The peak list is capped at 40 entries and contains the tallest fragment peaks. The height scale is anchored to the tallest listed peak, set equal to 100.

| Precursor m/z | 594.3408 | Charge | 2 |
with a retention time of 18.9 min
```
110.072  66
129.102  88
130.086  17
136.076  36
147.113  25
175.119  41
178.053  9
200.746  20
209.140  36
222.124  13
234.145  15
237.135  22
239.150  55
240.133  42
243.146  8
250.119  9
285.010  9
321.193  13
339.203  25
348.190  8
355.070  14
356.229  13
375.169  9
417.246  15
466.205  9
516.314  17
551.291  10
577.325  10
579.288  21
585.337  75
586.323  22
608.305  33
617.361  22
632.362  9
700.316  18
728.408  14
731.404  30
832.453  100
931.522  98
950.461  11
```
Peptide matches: {"QKVTNTVLER": "99%"}
Modifications: none; Calculated mass: 1186.6670 Da; Error: +0.1 ppm; Intensity explained: 48%; Cleavages seen: 7 of 9; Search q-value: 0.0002; Protein match: PDZ domain-containing protein (GEV33_014073, A0A8J6L7F6); Protein positions: 510-519; Residues whose order the peaks leave open: Q1-K2, L8-E9
Annotated peaks:
175.119	y1
239.150	b2-H2O
240.133	b2-NH3
339.203	b3-NH3
356.229	b3
417.246	y3
516.314	y4
585.337	precursor-H2O++
617.361	y5
731.404	y6
832.453	y7
931.522	y8

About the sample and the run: The sample derives from Tenebrio molitor. The study profiles the proteomes of adult yellow mealworm gonads to follow reproductive ageing. Ovaries and testes were taken from one eclosion cohort at 1, 20 and 50 days after eclosion: newly emerged adults, peak oviposition and post-peak. Recorded for this sample: material: ovary; time: 1 days post-eclosion. Peptides were produced with trypsin as the protease. The mass spectrometer used was Q Exactive HF, with HCD as the fragmentation method.